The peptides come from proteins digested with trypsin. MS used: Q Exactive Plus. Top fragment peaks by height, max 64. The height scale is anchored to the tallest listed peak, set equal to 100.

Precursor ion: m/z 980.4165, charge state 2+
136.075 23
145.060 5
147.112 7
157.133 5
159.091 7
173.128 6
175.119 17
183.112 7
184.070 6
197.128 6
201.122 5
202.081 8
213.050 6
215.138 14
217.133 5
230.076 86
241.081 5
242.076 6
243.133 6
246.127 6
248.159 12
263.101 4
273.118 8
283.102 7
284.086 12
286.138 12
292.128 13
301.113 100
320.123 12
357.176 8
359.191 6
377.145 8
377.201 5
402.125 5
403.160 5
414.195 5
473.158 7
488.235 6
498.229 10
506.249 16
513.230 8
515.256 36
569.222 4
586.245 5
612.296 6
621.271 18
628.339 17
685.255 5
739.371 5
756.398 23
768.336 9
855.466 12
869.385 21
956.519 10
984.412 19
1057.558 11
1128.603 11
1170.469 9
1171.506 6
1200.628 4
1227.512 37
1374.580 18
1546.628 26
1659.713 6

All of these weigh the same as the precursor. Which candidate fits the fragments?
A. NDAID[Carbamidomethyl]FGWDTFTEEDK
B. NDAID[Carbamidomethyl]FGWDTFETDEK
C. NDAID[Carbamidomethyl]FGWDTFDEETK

Chosen: C (NDAID[Carbamidomethyl]FGWDTFDEETK).

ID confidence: fairly confident
Fragment assignments:
y1 +K: 147.112
y2 +T: 248.159
y3 +E: 377.201
y4 +E: 506.249
y5 +D: 621.271
y6 +F: 768.336
y7 +T: 869.385
y8 +D: 984.412
y10 +GW: 1227.512
y11 +F: 1374.580
y12 +D[Carbamidomethyl]: 1546.628
y13 +I: 1659.713
b2 +ND: 230.076
b3 +A: 301.113
b4 +I: 414.195
b5 +D[Carbamidomethyl]: 586.245
y3-H2O: 359.191
y4-H2O: 488.235
b2-NH3: 213.050
b3-H2O: 283.102
b3-NH3: 284.086
b5-NH3: 569.222
a2: 202.081
a3: 273.118
int(FD): 263.101
int(ID[Carbamidomethyl]): 286.138
int(D[Carbamidomethyl]F-CO): 292.128
int(D[Carbamidomethyl]F): 320.123
int(AID[Carbamidomethyl]): 357.176
int(D[Carbamidomethyl]FG): 377.145
int(WDT): 403.160
immonium W: 159.091